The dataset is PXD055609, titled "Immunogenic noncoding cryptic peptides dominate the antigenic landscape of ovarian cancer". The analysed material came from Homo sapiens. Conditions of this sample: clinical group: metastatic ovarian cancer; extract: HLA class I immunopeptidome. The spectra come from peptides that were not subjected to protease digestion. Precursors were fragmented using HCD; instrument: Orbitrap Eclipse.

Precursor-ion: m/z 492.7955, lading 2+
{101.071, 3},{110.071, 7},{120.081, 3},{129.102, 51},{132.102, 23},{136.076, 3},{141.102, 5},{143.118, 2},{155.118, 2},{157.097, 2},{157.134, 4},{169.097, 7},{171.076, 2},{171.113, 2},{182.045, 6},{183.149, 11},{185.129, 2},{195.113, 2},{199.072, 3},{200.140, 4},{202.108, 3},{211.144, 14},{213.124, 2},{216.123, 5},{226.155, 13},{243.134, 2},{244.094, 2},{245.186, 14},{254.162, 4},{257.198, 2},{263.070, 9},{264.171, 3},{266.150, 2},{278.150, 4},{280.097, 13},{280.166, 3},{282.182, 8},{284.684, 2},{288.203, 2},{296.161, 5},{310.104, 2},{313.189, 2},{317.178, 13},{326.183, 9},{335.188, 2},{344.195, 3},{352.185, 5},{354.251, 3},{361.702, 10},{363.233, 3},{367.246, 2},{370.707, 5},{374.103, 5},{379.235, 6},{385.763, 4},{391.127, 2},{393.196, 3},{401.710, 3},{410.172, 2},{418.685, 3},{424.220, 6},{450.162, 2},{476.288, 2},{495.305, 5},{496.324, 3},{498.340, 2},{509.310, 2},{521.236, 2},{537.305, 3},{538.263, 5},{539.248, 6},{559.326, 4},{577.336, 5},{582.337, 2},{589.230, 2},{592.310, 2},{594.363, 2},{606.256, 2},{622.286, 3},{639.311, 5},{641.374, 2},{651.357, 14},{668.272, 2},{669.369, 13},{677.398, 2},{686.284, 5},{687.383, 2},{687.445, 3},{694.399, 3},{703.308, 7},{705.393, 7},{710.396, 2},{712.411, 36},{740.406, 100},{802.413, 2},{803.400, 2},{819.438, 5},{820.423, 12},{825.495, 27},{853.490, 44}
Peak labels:
- 132.10: y1
- 245.19: y2
- 254.16: b2
- 367.25: b3
- 495.31: b4
- 582.34: b5
- 669.37: b6
- 335.19: b6 2+
- 740.41: b7
- 370.71: b7 2+
- 853.49: b8
- 651.36: b6-H2O
- 326.18: b6-H2O 2+
- 361.70: b7-H2O 2+
- 641.37: a6
- 712.41: a7
- 825.50: a8
- 101.07: imm. Q
Suggested sequence: RPLQSSALL, probability 99%
PTMs: none
Molecular formula: C43H77N13O13
Calculated mass: 983.5764 Da
Error: +0.1 ppm
Explained intensity: 45%
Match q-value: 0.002
Protein: Transcription factor E2F4 (E2F4, Q16254)
Protein positions: 297-305
Looks chimeric with: LPAPPTQNM[Oxidation], charge 2, m/z 492.74; its peaks: b2 211.14, y2 280.10, b3 282.18, b4 379.24, b5 476.29, b6 577.34, y5 606.26, y6 703.31, b7 705.39, b8 819.44